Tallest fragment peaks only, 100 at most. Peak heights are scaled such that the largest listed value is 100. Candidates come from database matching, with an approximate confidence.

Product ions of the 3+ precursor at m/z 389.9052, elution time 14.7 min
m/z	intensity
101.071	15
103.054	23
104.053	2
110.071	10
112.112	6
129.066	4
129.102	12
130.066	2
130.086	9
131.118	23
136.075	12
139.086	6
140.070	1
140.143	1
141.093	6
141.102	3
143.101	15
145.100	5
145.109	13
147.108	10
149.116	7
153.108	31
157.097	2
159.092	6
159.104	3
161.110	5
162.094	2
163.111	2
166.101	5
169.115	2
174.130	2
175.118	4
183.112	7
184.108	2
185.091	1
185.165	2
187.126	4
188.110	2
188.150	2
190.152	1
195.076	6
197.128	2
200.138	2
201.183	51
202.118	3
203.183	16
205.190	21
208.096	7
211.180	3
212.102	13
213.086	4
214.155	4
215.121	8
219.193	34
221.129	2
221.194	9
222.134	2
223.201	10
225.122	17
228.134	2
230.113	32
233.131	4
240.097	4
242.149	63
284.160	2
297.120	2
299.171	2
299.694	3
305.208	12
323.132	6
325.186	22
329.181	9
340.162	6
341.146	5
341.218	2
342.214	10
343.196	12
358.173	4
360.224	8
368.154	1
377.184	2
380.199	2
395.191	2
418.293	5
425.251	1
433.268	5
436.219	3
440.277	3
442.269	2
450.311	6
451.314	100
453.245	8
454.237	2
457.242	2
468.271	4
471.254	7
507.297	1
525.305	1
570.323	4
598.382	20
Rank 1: LQTQVFK[iTRAQ8plex]
Probability correct: 95%
Modified residues: an iTRAQ 8-plex tag on K7; Formula: C47[13C]7H90N13[15N]O14; Error: -2.4 ppm; Intensity explained: 35%; Backbone bonds with an ion: 5 of 6; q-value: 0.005; Observed mass: 1166.694 Da
Marked peaks: 451.314 y1 | 242.149 b2 | 325.186 b3-H2O | 598.382 y2 | 225.122 b2-NH3 | 101.071 immonium Q | 343.196 b3 | 305.208 cleaved tag | 329.181 int TQV | 453.245 b4-H2O | 471.254 b4 | 340.162 int QTQ-H2O | 358.173 int QTQ | 570.323 b5 | 214.155 a2 | 299.694 y2²⁺

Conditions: Digestion enzyme: trypsin. Recorded on Q Exactive.